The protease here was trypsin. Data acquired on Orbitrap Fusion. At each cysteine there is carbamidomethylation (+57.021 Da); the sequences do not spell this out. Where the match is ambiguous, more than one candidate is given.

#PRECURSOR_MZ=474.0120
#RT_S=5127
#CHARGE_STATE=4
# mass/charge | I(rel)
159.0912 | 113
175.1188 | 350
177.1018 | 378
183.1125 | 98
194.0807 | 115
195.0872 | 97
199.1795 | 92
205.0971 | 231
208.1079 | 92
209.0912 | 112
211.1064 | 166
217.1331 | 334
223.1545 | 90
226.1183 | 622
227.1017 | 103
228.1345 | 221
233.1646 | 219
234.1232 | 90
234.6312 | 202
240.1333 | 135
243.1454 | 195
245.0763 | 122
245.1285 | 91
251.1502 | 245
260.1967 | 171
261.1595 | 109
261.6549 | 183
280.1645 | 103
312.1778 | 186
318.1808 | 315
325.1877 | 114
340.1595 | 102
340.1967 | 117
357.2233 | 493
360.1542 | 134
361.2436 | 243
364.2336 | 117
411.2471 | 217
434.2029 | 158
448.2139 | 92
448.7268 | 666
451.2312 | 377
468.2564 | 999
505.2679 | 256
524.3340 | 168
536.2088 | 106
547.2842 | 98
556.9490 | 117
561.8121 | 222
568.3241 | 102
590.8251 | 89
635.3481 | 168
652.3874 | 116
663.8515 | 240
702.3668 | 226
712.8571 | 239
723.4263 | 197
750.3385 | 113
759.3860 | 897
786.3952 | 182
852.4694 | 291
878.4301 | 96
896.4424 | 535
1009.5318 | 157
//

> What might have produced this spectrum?
- KNPQVGFILHGPEDTLK | 99%

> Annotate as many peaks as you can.
* 177.1018 = int. GF-CO
* 195.0872 = int. HG
* 205.0971 = int. GF
* 209.0912 = int. PE-H2O
* 223.1545 = int. LH-CO
* 226.1183 = b2-NH3
* 227.1017 = int. PE
* 228.1345 = int. QV
* 233.1646 = int. FI-CO
* 234.6312 = b4²⁺
* 243.1454 = b2
* 245.0763 = int. ED
* 251.1502 = int. LH
* 260.1967 = y2
* 261.1595 = int. FI
* 318.1808 = int. GFI
* 325.1877 = int. PQV
* 340.1595 = int. NPQ
* 340.1967 = b3
* 361.2436 = y3
* 364.2336 = int. ILH
* 448.7268 = y8²⁺
* 451.2312 = b4-NH3
* 468.2564 = b4
* 505.2679 = y9²⁺
* 561.8121 = y10²⁺
* 635.3481 = y11²⁺
* 663.8515 = y12²⁺
* 702.3668 = y6
* 759.3860 = y7
* 878.4301 = y8-H2O
* 896.4424 = y8
* 1009.5318 = y9